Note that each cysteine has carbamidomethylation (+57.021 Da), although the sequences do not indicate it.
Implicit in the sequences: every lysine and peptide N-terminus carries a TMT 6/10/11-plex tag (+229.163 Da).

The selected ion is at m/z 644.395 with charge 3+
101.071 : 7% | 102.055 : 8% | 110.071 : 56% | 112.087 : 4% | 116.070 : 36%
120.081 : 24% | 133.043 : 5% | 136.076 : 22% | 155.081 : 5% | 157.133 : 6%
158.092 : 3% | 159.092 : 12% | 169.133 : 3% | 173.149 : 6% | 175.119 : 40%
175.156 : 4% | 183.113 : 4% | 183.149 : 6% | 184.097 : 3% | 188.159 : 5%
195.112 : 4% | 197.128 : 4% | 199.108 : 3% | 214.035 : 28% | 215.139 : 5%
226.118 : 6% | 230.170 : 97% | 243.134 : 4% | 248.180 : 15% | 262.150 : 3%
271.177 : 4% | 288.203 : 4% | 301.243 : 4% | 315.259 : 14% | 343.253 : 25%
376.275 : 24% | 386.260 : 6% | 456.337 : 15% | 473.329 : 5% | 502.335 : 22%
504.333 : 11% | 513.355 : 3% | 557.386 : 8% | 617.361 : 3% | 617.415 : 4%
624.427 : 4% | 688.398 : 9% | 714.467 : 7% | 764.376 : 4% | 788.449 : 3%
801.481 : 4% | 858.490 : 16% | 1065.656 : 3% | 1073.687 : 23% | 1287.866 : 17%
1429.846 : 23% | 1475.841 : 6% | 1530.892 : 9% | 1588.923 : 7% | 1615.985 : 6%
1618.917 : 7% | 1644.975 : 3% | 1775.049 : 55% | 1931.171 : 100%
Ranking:
#1 LLTWDVKDTLLR: secure
Chemical formula: C84[13C]8H153N19[15N]2O23
Share of listed intensity explained: 49%
Cleavages seen: 9 of 11
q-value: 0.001
Taxon: Homo sapiens
Observed mass: 1930.163 Da
Fragment matches:
101.071 : 7% <none> | 102.055 : 8% <none> | 110.071 : 56% <none> | 112.087 : 4% <imm R-NH3> | 116.070 : 36% <none>
120.081 : 24% <none> | 133.043 : 5% <none> | 136.076 : 22% <none> | 155.081 : 5% <none> | 157.133 : 6% <none>
158.092 : 3% <y1-NH3> | 159.092 : 12% <imm W> | 169.133 : 3% <none> | 173.149 : 6% <none> | 175.119 : 40% <y1>
175.156 : 4% <none> | 183.113 : 4% <none> | 183.149 : 6% <none> | 184.097 : 3% <none> | 188.159 : 5% <none>
195.112 : 4% <none> | 197.128 : 4% <none> | 199.108 : 3% <none> | 214.035 : 28% <none> | 215.139 : 5% <none>
226.118 : 6% <none> | 230.170 : 97% <cleaved tag> | 243.134 : 4% <none> | 248.180 : 15% <none> | 262.150 : 3% <none>
271.177 : 4% <y2-NH3> | 288.203 : 4% <y2> | 301.243 : 4% <none> | 315.259 : 14% <a1> | 343.253 : 25% <b1>
376.275 : 24% <none> | 386.260 : 6% <none> | 456.337 : 15% <b2> | 473.329 : 5% <none> | 502.335 : 22% <y4>
504.333 : 11% <none> | 513.355 : 3% <none> | 557.386 : 8% <b3> | 617.361 : 3% <y5> | 617.415 : 4% <none>
624.427 : 4% <none> | 688.398 : 9% <none> | 714.467 : 7% <none> | 764.376 : 4% <none> | 788.449 : 3% <none>
801.481 : 4% <none> | 858.490 : 16% <b5> | 1065.656 : 3% <none> | 1073.687 : 23% <y7> | 1287.866 : 17% <none>
1429.846 : 23% <b8> | 1475.841 : 6% <y10> | 1530.892 : 9% <b9> | 1588.923 : 7% <y11> | 1615.985 : 6% <none>
1618.917 : 7% <none> | 1644.975 : 3% <none> | 1775.049 : 55% <none> | 1931.171 : 100% <precursor>

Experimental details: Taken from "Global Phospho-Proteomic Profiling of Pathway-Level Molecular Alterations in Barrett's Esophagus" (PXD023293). Organism: Homo sapiens. Conditions of this sample: material: esophageal biopsy; multiplexed: Barrett's esophagus, paired adjacent normal and non-Barrett's control biopsies. The proteins had been digested by trypsin. Measurements were performed with Q Exactive HF-X as the instrument. Fragment m/z values are singly charged equivalents where a charge could be assigned, and as recorded otherwise.